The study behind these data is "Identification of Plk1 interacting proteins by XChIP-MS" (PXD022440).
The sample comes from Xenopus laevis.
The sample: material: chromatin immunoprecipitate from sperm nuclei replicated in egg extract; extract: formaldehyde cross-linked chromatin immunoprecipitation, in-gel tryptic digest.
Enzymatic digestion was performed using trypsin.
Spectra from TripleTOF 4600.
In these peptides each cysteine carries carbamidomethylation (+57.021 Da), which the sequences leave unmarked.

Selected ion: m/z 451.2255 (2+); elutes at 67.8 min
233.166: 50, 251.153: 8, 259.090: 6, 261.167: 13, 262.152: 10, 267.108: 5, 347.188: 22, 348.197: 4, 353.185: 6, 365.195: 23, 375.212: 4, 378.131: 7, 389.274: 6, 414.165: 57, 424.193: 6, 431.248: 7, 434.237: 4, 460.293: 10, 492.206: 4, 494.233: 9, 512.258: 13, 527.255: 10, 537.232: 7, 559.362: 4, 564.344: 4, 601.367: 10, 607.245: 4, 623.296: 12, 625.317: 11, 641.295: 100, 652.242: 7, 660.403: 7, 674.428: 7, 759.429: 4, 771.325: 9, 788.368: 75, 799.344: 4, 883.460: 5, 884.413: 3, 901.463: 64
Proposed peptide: LFNIHEE, probability 90%
Modified residues: none
Explained intensity: 58%
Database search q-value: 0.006
From protein: Apoptosis-inducing factor 1, mitochondrial (aifm1.L, A0A1L8F6P6)
Taxon: Xenopus laevis
Observed mass: 900.436 Da
Order not shown by the fragments: H5-E7
Peak assignments: 233.166 -> a2, 259.090 -> y2-18, 267.108 -> int. HE, 365.195 -> int. NIH, 414.165 -> y3, 494.233 -> int. NIHE, 512.258 -> int. FNIH, 527.255 -> y4, 641.295 -> y5, 771.325 -> y6-17, 788.368 -> y6